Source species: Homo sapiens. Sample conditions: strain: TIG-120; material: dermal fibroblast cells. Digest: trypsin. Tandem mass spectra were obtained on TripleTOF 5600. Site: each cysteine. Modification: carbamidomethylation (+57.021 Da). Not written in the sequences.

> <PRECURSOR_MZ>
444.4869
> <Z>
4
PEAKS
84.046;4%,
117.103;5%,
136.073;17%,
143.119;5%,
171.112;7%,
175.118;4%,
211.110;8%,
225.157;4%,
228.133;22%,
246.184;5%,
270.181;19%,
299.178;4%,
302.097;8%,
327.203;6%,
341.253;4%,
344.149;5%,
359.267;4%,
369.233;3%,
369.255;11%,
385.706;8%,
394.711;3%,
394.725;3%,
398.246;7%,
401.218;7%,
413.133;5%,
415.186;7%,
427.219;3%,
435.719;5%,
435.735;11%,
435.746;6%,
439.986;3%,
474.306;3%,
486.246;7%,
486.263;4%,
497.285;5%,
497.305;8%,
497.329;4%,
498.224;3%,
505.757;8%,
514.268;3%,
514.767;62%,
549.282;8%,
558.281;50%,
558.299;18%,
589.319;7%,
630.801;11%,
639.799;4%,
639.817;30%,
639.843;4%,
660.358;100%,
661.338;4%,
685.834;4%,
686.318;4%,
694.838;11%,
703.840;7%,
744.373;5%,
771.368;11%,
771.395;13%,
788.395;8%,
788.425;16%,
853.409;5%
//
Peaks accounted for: 136.073: imm(Y), 143.119: a2, 171.112: b2, 175.118: y1, 228.133: VQ internal, 270.181: b3, 327.203: VVQ internal, 341.253: a4, 369.255: b4, 401.218: y3, 427.219: y7-17(2+), 435.735: y7(2+), 439.986: precursor-18(4+), 486.263: y8(2+), 497.305: b5, 505.757: y9-18(2+), 514.767: y9(2+), 549.282: y10-18(2+), 558.281: y10(2+), 630.801: y11-18(2+), 639.817: y11(2+), 660.358: b6, 694.838: y12-18(2+), 703.840: y12(2+), 744.373: y13-18(2+)
Rank 1: VAVVQYSGTGQQRPER
Confidence: almost certain
PTMs: none
Elemental formula: C75H123N25O25
Monoisotopic mass: 1773.9122 Da
Mass error: +3.5 ppm
Matched intensity: 66%
Bonds covered: 10 of 15
Protein match: Collagen alpha-1(VI) chain (COL6A1, P12109)
Location: 873-888
Protein's organism: Homo sapiens